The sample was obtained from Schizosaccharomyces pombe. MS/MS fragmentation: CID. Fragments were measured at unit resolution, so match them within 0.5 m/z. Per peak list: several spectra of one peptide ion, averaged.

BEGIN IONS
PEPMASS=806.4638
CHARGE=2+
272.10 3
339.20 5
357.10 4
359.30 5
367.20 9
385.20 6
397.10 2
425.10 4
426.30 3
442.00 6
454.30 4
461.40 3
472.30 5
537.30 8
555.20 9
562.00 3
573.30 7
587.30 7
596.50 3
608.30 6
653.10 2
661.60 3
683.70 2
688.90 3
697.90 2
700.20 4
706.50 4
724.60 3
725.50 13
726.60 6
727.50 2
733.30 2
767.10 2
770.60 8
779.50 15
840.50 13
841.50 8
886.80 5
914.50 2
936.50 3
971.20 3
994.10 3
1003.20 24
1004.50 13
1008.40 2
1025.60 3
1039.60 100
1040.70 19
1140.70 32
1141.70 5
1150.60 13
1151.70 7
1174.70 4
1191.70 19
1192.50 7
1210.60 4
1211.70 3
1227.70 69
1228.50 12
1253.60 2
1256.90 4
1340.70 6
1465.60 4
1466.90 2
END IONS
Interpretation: EAAISTPELLDLLVK - confident, 99%
Modified residues: none | Chemical formula: C73H126N16O24 | Matched intensity: 54% | Cleavages seen: 7 of 14
What each peak is:
mz,ion
272.10,b3
359.30,y3
367.20,b4-H2O
385.20,b4
555.20,b6-H2O
573.30,b6
587.30,y5
706.50,y13(2+)
1025.60,b10
1039.60,y9
1040.70,y9 13C
1140.70,y10
1141.70,y10 13C
1210.60,y11-NH3
1211.70,y11-NH3 13C
1227.70,y11
1228.50,y11 13C
1253.60,b12
1340.70,y12